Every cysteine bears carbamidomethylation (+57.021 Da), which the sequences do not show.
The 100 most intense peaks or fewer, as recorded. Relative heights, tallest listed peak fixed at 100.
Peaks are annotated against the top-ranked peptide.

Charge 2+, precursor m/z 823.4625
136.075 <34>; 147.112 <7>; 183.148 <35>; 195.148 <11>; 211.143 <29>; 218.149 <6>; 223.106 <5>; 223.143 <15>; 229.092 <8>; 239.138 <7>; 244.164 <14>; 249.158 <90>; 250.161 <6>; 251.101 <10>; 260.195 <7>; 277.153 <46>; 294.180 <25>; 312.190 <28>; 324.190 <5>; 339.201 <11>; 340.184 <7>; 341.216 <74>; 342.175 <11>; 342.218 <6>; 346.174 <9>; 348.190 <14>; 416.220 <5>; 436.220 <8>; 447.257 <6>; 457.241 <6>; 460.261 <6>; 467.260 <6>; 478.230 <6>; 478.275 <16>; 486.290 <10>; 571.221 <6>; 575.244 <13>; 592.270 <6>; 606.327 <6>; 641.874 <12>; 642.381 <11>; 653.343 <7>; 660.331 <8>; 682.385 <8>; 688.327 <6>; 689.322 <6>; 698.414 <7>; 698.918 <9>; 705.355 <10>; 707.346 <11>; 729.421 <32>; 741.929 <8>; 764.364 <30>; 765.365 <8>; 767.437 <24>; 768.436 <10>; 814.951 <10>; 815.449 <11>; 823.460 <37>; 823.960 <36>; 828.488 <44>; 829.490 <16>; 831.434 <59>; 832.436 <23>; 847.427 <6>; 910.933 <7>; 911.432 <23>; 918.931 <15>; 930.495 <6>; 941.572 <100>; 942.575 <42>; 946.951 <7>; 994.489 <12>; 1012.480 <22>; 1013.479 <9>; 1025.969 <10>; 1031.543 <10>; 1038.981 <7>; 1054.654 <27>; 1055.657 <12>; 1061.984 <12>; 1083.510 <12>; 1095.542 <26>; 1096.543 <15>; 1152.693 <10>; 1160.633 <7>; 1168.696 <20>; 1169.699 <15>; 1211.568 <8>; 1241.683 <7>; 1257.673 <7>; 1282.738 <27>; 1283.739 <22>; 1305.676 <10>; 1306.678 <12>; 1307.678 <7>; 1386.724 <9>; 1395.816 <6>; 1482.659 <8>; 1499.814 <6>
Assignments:
* 136.075 = imm Y
* 147.112 = y1
* 223.106 = a2
* 251.101 = b2
* 260.195 = y2
* 340.184 = internal-PEI
* 341.216 = internal-NII
* 342.175 = internal-INN
* 342.218 = internal-NII+i
* 346.174 = b3-H2O
* 478.230 = b4
* 486.290 = y4
* 575.244 = b5-NH3
* 592.270 = b5
* 641.874 = y11^2
* 642.381 = y11^2+i
* 688.327 = b6-NH3
* 698.414 = y12^2
* 698.918 = y12^2+i
* 705.355 = b6
* 729.421 = y6
* 741.929 = y13^2
* 814.951 = parent-NH3^2
* 815.449 = parent-NH3^2+i
* 823.460 = parent^2
* 823.960 = parent^2+i
* 828.488 = y7
* 829.490 = y7+i
* 941.572 = y8
* 942.575 = y8+i
* 1054.654 = y9
* 1055.657 = y9+i
* 1160.633 = b10
* 1168.696 = y10
* 1169.699 = y10+i
* 1282.738 = y11
* 1283.739 = y11+i
* 1386.724 = b12
* 1395.816 = y12
* 1499.814 = b13
Candidate sequences:
1. YSINNIIVSRPEIK | 99%
Molecular formula: C74H124N20O22
Calculated mass: 1644.9199 Da
Precursor mass error: -5.7 ppm
Bond coverage: 11 of 13
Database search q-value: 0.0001

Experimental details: Digestion: trypsin. Peptides were fragmented with HCD and the spectra were recorded on Orbitrap Fusion Lumos.